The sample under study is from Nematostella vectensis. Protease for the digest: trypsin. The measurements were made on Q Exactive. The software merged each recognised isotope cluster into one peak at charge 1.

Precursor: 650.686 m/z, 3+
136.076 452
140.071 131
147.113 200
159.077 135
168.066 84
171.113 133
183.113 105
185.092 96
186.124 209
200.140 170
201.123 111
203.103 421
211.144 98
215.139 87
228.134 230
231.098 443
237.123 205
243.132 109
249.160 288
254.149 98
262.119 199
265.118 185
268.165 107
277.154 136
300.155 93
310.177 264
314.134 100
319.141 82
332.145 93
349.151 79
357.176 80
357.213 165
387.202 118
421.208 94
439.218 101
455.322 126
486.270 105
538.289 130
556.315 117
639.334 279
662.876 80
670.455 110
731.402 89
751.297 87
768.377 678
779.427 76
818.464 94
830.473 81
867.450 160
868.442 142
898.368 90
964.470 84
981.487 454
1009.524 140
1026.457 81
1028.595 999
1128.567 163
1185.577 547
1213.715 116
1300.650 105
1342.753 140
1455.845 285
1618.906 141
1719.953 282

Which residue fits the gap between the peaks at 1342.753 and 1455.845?
A gap of 113.092 fits leucine or isoleucine (L/I), residue mass 113.084.

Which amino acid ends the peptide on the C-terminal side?
Lysine (K)

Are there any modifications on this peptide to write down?
No modifications to list.

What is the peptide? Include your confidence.
TETYLEGKPLTQLDTLK
Reliability: secure

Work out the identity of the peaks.
- y1, 147.113
- y7, 818.464
- y9, 1028.595
- y11, 1213.715
- y12, 1342.753
- y13, 1455.845
- y14, 1618.906
- y15, 1719.953
- b2, 231.098
- b3, 332.145
- y12-H2O 2+, 662.876
- b3-H2O, 314.134
- a2, 203.103
- int(LEG), 300.155
- int(QLD), 357.176
- Imm-Y, 136.076

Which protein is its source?
FAD-binding PCMH-type domain-containing protein (NEMVEDRAFT_v1g50036, A7RU77), residues 404 to 420.